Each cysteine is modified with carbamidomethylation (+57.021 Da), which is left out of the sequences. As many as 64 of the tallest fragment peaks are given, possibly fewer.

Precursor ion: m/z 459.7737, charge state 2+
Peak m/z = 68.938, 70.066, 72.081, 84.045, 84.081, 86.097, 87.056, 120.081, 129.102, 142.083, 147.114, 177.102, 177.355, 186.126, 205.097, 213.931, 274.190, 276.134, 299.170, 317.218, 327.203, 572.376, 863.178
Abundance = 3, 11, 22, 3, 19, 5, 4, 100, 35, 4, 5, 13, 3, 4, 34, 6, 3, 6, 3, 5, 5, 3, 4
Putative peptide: FGAAGVVAVK [very high, 99%]
Mods: none | Formula: C43H71N11O11 | Monoisotopic mass: 917.5335 Da | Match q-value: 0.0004 | Measured neutral mass: 917.533 Da
Fragment assignments: 147.114 is y1, 317.218 is y3, 572.376 is y6, 205.097 is b2, 276.134 is b3, 129.102 is y1-18, 177.102 is a2, 299.170 is internal-AAGV, 327.203 is internal-AGVV, 72.081 is immonium V, 84.081 is immonium K-17, 120.081 is immonium F

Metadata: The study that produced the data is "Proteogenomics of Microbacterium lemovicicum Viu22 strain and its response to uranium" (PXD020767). The sample was obtained from Microbacterium sp. LEw-1055. enzyme=trypsin. Spectra were acquired on Q Exactive HF.